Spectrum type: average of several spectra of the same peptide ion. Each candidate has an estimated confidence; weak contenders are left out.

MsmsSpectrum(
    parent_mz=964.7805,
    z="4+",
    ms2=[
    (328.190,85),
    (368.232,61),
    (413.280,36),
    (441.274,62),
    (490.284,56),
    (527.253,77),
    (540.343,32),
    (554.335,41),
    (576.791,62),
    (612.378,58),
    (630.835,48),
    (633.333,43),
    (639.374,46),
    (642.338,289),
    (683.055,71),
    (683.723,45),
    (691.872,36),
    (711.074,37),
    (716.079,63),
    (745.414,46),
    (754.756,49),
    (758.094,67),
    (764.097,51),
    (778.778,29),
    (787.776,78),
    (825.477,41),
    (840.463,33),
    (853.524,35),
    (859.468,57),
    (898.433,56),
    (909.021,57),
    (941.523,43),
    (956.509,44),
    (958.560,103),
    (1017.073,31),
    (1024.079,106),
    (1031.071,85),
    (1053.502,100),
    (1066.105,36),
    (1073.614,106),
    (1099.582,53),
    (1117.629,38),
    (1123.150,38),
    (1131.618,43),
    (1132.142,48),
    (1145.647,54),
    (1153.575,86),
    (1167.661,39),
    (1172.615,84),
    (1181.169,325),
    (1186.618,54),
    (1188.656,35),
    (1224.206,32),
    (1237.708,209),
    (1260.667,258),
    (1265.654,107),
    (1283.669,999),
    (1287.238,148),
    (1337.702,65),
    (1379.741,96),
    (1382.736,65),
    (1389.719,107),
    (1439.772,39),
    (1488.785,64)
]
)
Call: LGKELALQSGLAHKGDVVVMVSGALVPSGTTNTASVHVL
Assignment confidence: 90%
Modifications: none; Elemental formula: C169H287N47O53S; Share of listed intensity explained: 61%; Cleavages seen: 16 of 38; Organism: Escherichia coli; Order not fixed by the main ion series: L1-A6, L7-Q8, S9-V18, S22-G23, G29-T30, N32-A34, S35-V36, H37-L39
Peak labels: 1283.67: y_13; 1181.17: b_24++; 642.34: y_13++; 1237.71: b_25++; 1287.24: b_26++; 1265.65: y_13-H2O; 1073.61: b_21++; 1024.08: b_20++; 958.56: b_19++; 787.78: b_24+++; 683.06: b_20+++; 1382.74: y_14; 716.08: b_21+++; 368.23: y_3; 612.38: b_6; 909.02: b_18++; 490.28: b_10-H2O++; 1186.62: y_12; 1145.65: b_23++; 1099.58: y_11; 764.10: b_23+++; 639.37: b_19+++; 633.33: y_13-H2O++; 941.52: y_9; 825.48: b_25+++; 554.34: y_5; 691.87: y_14++; 853.52: b_8; 840.46: y_8

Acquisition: The sample was sourced from Escherichia coli. Note that fragmentation was by HCD.